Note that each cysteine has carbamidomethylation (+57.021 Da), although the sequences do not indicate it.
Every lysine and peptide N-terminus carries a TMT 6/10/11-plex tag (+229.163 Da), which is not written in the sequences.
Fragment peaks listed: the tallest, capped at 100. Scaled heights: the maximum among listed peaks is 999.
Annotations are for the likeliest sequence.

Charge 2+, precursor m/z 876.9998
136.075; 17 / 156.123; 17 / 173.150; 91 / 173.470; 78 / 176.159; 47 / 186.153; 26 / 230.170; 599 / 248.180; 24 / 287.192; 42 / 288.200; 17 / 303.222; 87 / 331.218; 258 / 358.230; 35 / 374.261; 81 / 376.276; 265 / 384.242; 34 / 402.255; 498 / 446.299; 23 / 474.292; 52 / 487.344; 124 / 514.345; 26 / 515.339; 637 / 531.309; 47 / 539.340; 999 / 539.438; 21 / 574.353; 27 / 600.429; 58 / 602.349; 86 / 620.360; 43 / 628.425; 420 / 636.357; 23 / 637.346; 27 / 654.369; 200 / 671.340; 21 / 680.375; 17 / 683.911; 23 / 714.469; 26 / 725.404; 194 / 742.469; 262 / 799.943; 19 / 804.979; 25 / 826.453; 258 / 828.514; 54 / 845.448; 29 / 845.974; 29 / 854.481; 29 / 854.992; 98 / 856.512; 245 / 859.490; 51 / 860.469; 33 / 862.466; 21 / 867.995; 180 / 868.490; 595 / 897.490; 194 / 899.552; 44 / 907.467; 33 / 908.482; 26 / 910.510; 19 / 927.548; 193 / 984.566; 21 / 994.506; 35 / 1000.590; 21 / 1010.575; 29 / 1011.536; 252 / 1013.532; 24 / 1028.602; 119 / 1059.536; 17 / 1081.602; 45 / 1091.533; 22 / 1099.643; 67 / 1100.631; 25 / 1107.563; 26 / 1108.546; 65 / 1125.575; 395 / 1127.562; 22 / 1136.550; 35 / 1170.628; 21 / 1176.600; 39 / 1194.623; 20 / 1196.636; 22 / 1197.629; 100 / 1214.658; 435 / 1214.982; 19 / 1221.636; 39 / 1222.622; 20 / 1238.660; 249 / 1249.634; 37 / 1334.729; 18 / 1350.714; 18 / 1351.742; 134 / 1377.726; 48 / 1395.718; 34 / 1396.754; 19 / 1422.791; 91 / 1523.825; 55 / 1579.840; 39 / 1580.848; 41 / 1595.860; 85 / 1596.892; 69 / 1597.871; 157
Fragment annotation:
376.276 y1 +K
539.340 y2 +Y
654.369 y3 +D
725.404 y4 +A
826.453 y5 +T
897.490 y6 +A
1011.536 y7 +N
1125.575 y8 +N
1238.660 y9 +L
1351.742 y10 +L
1422.791 y11 +A
331.218 b1 +T
402.255 b2 +A
515.339 b3 +L
628.425 b4 +L
742.469 b5 +N
856.512 b6 +N
927.548 b7 +A
1028.602 b8 +T
1099.643 b9 +A
1214.658 b10 +D
1377.726 b11 +Y
636.357 y3-H2O
637.346 y3-NH3
994.506 y7-NH3
1107.563 y8-H2O
1108.546 y8-NH3
1221.636 y9-NH3
1334.729 y10-NH3
384.242 b2-H2O
1197.629 b10-NH3
303.222 a1
374.261 a2
487.344 a3
600.429 a4
714.469 a5
828.514 a6
899.552 a7
867.995 precursor-H2O 2+
868.490 precursor-NH3 2+
136.075 immonium Y
230.170 whole tag
Sequence: TALLNNATADYK [99%]
Formula: C72[13C]8H131N17[15N]2O24 | Calculated monoisotopic mass: 1751.9823 Da | Precursor mass error: +1.5 ppm | Matched intensity: 80% | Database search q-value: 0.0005 | From protein: 1,3-beta-glucan synthase (CHLRE_13g574900v5, A0A2K3CZX6) | Residues: 2549-2560

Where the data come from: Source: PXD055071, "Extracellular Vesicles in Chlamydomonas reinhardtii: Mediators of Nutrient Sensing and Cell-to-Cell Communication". The sample originates from Chlamydomonas reinhardtii. Sample conditions: material: extracellular vesicles from culture medium. Enzymatic digestion was performed using trypsin. The spectra come from Orbitrap Fusion, and fragmentation was by HCD.